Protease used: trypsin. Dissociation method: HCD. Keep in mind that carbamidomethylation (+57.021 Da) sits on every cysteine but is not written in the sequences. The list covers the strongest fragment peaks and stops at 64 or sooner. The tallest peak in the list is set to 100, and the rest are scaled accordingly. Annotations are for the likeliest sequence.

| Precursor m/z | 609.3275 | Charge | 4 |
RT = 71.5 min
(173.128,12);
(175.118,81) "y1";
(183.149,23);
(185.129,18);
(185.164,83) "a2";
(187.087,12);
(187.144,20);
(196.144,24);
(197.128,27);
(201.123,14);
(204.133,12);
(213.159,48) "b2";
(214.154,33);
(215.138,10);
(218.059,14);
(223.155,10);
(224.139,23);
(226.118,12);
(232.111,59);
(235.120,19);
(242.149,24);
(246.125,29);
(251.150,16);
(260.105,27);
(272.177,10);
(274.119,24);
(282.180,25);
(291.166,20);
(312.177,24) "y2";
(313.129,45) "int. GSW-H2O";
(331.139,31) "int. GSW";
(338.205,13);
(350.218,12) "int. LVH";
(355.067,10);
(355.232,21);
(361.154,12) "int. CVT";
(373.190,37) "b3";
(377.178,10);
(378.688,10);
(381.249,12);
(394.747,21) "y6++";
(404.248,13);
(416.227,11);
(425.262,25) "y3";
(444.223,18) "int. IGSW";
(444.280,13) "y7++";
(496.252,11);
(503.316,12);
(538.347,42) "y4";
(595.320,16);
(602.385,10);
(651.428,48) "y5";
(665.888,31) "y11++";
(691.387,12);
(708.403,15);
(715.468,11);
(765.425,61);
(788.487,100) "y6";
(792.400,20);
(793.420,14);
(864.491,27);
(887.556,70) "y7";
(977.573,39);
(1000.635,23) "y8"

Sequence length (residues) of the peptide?
It has 22 residues.

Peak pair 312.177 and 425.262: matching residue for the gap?
gap=113.085; residue=leucine or isoleucine (L/I); residue mass=113.084

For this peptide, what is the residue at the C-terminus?
Arginine, symbol R.

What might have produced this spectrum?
{"LVCVTGGSGCIGSWLVHLLLHR": "confident, 99%"}

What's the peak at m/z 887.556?
What appears at m/z 887.556 is y7, namely the last 7 residues (VHLLLHR), charge 1+.